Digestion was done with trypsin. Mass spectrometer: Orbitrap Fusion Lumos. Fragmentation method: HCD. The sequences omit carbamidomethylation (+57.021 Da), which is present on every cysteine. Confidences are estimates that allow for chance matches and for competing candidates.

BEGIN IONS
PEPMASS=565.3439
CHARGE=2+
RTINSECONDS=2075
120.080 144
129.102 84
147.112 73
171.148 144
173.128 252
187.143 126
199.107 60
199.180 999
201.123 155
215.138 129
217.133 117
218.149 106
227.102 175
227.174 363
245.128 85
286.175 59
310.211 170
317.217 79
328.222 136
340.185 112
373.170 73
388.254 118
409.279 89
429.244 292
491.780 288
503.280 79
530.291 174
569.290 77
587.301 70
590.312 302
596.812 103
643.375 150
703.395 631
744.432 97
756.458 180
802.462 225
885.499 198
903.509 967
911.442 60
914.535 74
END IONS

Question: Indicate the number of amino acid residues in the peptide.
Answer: 11 residues in total.

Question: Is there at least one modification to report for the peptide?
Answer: None to report.

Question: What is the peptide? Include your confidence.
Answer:
* LITVISDAVAK [confident, 99%]

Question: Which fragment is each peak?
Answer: 147.11 [y1], 218.15 [y2], 317.22 [y3], 388.25 [y4], 503.28 [y5], 590.31 [y6], 703.40 [y7], 802.46 [y8], 903.51 [y9], 227.17 [b2], 328.22 [b3], 129.10 [y1-18], 201.12 [y2-17], 885.50 [y9-18], 310.21 [b3-18], 409.28 [b4-18], 199.18 [a2], 187.14 [int(IT-28)], 215.14 [int(IT)], 373.17 [int(SDAV)]

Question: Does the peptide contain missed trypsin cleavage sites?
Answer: There are none.